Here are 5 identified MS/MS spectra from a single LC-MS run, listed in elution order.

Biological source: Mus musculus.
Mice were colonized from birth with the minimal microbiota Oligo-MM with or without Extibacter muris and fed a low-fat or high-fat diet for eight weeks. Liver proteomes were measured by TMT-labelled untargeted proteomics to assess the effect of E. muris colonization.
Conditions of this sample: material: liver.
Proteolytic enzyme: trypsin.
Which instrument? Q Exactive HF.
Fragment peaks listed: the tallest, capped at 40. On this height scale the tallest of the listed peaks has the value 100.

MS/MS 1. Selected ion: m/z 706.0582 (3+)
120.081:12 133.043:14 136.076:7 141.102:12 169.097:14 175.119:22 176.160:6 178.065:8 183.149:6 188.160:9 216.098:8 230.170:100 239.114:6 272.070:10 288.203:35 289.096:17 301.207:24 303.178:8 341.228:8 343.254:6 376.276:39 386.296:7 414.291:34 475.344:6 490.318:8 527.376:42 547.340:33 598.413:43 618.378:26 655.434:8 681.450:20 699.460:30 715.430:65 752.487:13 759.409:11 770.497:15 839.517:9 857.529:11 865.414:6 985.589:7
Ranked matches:
#1 [TMT6plex]-ALLATASQC[Carbamidomethyl]QQPAGNK[TMT6plex] - high, 99%
Calculated mass: 2115.1512 Da
Annotation: 376.276 is y1 | 490.318 is y2 | 547.340 is y3 | 618.378 is y4 | 715.430 is y5 | 301.207 is b1 | 414.291 is b2 | 527.376 is b3 | 598.413 is b4 | 699.460 is b5 | 770.497 is b6 | 857.529 is b7 | 985.589 is b8 | 681.450 is b5-H2O | 752.487 is b6-H2O | 839.517 is b7-H2O | 386.296 is a2 | 141.102 is PA-CO internal | 169.097 is PA internal | 216.098 is SQ internal | 289.096 is QC[Carbamidomethyl] internal | 133.043 is imm C(cam) | 230.170 is tag ion

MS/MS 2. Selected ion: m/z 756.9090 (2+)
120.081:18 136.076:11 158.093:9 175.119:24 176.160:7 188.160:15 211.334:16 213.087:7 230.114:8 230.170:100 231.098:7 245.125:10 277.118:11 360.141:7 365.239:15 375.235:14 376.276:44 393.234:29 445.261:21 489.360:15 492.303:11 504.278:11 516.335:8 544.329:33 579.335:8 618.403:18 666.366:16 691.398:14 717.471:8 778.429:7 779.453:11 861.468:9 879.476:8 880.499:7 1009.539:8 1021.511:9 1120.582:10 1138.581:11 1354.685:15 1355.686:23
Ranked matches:
#1 [TMT6plex]-YVSSLTEEISR - high, 99%
Calculated mass: 1511.8034 Da
Annotation: 175.119 is y1 | 375.235 is y3 | 504.278 is y4 | 1021.511 is y9 | 1120.582 is y10 | 393.234 is b1 | 492.303 is b2 | 579.335 is b3 | 666.366 is b4 | 779.453 is b5 | 880.499 is b6 | 1009.539 is b7 | 1138.581 is b8 | 158.093 is y1-NH3 | 245.125 is y2-NH3 | 365.239 is a1 | 360.141 is TEE internal | 136.076 is imm Y | 230.170 is tag ion
Probably mixed in: [TMT6plex]-SQVFSTAADGQTQVEIK[TMT6plex]/3 at m/z 756.42, with 376.276 is y1 | 445.261 is b2 | 489.360 is y2 | 544.329 is b3 | 618.403 is y3 | 691.398 is b4 | 717.471 is y4 | 778.429 is b5 | 879.476 is b6

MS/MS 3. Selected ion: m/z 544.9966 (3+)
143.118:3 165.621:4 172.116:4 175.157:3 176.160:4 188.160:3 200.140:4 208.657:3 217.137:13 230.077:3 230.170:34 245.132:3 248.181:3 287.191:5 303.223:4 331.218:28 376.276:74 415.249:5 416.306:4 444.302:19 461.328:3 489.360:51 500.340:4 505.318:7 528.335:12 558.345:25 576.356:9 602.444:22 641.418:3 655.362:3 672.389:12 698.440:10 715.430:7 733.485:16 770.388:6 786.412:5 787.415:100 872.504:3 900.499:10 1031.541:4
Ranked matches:
#1 [TMT6plex]-TLNNDIMLIK[TMT6plex] - high, 99%
Calculated mass: 1631.9686 Da
Annotation: 376.276 is y1 | 489.360 is y2 | 602.444 is y3 | 733.485 is y4 | 331.218 is b1 | 444.302 is b2 | 558.345 is b3 | 672.389 is b4 | 787.415 is b5 | 900.499 is b6 | 1031.541 is b7 | 655.362 is b4-NH3 | 770.388 is b5-NH3 | 303.223 is a1 | 416.306 is a2 | 872.504 is a6 | 217.137 is IM-CO internal | 230.077 is ND internal | 245.132 is IM internal | 230.170 is tag ion

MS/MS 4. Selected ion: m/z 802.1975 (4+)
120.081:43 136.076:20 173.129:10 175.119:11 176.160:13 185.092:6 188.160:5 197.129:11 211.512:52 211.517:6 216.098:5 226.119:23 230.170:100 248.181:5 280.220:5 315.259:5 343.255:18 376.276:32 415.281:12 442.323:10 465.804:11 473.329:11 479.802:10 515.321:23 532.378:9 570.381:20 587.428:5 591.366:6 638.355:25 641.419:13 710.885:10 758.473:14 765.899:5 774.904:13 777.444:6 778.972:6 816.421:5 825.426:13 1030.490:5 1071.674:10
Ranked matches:
#1 [TMT6plex]-K[TMT6plex]IEEAMDGSETPQLFTVLPEK[TMT6plex]R - high, 99%
Calculated mass: 3204.7673 Da
Annotation: 175.119 is y1 | 532.378 is y2 | 758.473 is y4 | 1071.674 is y7 | 778.972 is y11²⁺ | 587.428 is b1 | 415.281 is b3²⁺ | 479.802 is b4²⁺ | 515.321 is b5²⁺ | 638.355 is b7²⁺ | 774.904 is b10²⁺ | 825.426 is b11²⁺ | 765.899 is b10-H2O²⁺ | 816.421 is b11-H2O²⁺ | 120.081 is imm F | 230.170 is tag ion

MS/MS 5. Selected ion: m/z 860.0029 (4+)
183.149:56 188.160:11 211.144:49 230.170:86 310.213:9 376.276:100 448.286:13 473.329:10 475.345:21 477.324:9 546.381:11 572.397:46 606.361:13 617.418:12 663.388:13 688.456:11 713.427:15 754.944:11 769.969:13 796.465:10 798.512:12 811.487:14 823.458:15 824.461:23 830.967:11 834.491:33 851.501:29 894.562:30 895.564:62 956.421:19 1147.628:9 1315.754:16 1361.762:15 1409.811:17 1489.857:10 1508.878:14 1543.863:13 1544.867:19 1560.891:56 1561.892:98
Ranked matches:
#1 [TMT6plex]-AGNLK[TMT6plex]PGDTIIEPTSGNTGIGLALAAAVK[TMT6plex] - fairly high, 90%
Calculated mass: 3435.9910 Da
Annotation: 376.276 is y1 | 475.345 is y2 | 546.381 is y3 | 617.418 is y4 | 688.456 is y5 | 606.361 is b8²⁺ | 713.427 is b10²⁺ | 769.969 is b11²⁺ | 834.491 is b12²⁺ | 230.170 is tag ion